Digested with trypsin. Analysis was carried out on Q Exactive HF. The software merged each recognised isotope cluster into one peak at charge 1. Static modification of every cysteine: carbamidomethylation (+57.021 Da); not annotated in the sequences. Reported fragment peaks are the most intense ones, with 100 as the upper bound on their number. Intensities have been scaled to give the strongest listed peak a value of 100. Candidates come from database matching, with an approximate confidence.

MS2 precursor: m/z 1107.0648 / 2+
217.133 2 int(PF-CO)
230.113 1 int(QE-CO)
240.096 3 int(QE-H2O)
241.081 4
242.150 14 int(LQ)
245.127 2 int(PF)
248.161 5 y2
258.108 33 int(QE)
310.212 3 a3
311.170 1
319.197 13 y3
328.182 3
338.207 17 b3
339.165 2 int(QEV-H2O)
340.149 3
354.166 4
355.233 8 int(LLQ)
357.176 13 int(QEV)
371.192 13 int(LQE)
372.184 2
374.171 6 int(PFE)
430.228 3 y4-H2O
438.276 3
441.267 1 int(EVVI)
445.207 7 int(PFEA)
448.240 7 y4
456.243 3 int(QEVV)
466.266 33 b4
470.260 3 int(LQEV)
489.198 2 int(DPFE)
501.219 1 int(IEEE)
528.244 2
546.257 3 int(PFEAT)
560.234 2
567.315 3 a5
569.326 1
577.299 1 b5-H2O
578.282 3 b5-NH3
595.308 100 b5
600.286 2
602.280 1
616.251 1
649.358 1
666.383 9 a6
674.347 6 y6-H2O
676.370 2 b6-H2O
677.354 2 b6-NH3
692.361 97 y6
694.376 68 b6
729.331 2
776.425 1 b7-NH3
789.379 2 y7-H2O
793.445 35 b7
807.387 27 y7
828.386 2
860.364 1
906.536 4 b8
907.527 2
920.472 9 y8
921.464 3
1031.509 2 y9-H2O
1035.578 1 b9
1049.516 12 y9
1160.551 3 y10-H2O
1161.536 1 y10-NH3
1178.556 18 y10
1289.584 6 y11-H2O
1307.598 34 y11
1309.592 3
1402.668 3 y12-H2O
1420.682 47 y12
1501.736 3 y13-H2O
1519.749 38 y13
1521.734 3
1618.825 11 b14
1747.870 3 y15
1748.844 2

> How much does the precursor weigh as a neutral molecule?
Multiplying (m/z − 1.00728) by 2 gives a neutral mass of 2212.115 Da.

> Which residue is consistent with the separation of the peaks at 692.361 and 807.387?
For a gap of 115.026, the match is aspartate (D), with residue mass 115.027.

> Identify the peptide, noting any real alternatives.
(-17.03)-QLLQEVVIEEELDPFEATK
Confidence: very strong, 99%